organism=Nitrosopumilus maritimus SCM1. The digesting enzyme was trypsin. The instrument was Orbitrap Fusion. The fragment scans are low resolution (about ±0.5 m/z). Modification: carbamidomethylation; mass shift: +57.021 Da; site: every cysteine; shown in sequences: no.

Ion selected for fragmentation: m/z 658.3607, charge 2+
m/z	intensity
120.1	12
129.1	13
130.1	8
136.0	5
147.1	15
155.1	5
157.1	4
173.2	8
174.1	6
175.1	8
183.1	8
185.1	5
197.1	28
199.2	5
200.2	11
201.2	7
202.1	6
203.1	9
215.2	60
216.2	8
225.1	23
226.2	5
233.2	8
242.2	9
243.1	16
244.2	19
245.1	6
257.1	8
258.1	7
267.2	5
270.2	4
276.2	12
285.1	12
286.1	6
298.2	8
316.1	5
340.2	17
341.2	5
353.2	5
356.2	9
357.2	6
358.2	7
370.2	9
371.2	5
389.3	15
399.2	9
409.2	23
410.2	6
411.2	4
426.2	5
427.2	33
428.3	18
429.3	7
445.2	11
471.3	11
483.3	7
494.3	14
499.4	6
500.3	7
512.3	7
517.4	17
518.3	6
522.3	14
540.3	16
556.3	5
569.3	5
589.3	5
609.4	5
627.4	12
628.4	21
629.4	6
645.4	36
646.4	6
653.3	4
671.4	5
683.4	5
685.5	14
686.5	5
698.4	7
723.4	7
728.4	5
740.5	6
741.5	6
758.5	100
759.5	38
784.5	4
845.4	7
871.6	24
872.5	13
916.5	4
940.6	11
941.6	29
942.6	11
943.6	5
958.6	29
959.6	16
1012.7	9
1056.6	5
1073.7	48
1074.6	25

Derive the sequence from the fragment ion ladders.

In neutral form, the 2+ precursor at m/z 658.3607 has a mass of 1314.707 Da.

y series read C-terminus first; origin at water plus a proton (19.018):
y1 147.1: +128.1 = K/Q
y2 276.2: +129.1 = E
y3 389.3: +113.1 = L/I
y4 517.4: +128.1 = K/Q
y5 645.4: +128.0 = K/Q
y6 758.5: +113.1 = L/I
y7 871.6: +113.1 = L/I
y8 958.6: +87.0 = S
y9 1073.7: +115.1 = D
Step from the last y ion to MH+: 242.0 = possibly E + L/I, or K/Q + N

The b ions, taken from the N-terminus, build up from a proton (1.007):
b2 243.1: +242.1 = possibly E + L/I, or K/Q + N
b3 358.2: +115.1 = D
b4 445.2: +87.0 = S
b6 671.4: +226.2 = possibly E + P, or L/I + L/I

Partial sequence: [gap 242.1]DSLL(K/Q)(K/Q)LE(K/Q). Each L may be isoleucine.

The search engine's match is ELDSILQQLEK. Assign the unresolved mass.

EL accounts for the 242.1 gap (calc. 242.127).
The peptide's calculated mass is 1314.703 Da.

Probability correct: 0.99
Interpreted peaks: y1-H2O at 129.1, y1 at 147.1, a2 at 215.2, b2-H2O at 225.1, b2 at 243.1, y2 at 276.2, b3-H2O at 340.2, b3 at 358.2, y3 at 389.3, b4-H2O at 427.2, b4 at 445.2, y4-H2O at 499.4, y4-NH3 at 500.3, y4 at 517.4, y4 isotope at 518.3, b5-H2O at 540.3, y5-H2O at 627.4, y5-NH3 at 628.4, y5-NH3 isotope at 629.4, y5 at 645.4, y5 isotope at 646.4, b6-H2O at 653.3, b6 at 671.4, y6-H2O at 740.5, y6-NH3 at 741.5, y6 at 758.5, y6 isotope at 759.5, y7 at 871.6, y7 isotope at 872.5, y8-H2O at 940.6, y8 at 958.6, y8 isotope at 959.6, y9-NH3 at 1056.6, y9 at 1073.7, y9 isotope at 1074.6